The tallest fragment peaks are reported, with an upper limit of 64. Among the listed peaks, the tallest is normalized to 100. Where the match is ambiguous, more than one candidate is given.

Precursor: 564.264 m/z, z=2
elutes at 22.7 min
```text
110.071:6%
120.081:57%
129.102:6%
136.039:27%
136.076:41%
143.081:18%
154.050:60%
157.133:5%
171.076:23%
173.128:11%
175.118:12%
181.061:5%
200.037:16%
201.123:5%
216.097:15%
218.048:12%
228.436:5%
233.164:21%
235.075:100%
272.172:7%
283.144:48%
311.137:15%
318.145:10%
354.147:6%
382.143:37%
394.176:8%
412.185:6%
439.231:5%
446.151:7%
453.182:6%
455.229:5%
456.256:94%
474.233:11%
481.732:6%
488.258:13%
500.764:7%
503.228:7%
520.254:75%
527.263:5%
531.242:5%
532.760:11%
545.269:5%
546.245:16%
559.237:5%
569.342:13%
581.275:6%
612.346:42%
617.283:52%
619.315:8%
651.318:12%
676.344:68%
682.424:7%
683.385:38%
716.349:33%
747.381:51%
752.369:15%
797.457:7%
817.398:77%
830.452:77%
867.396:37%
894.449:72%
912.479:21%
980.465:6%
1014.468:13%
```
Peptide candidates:
1) FYTVAC(+57.02)NPR	90%
Mods: carbamidomethylation on C6
Molecular formula: C50H74N14O14S
Calculated mass: 1126.5230 Da
Matched intensity: 25%
Backbone bonds with an ion: 7 of 8
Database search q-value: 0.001
Order taken from the database: C6-N7
Explained peaks: 120.081 -> immonium F; 136.076 -> immonium Y; 175.118 -> y_1; 272.172 -> y_2; 283.144 -> a_2; 311.137 -> b_2; 394.176 -> b_3-H2O; 412.185 -> b_3; 481.732 -> y_8-H2O++; 546.245 -> y_4; 617.283 -> y_5; 716.349 -> y_6; 817.398 -> y_7; 980.465 -> y_8
Likely also present: SQDDIIPPSR (2+, m/z 564.29): 216.097 -> b_2; 446.151 -> b_4; 456.256 -> y_4; 559.237 -> b_5; 569.342 -> y_5; 682.424 -> y_6; 912.479 -> y_8

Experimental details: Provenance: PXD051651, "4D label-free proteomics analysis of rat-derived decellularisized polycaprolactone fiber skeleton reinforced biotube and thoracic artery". The sample derives from Rattus norvegicus. Experimental condition: material: decellularized polycaprolactone fiber reinforced biotube. Digestion enzyme: trypsin. Instrument: Orbitrap Fusion, HCD.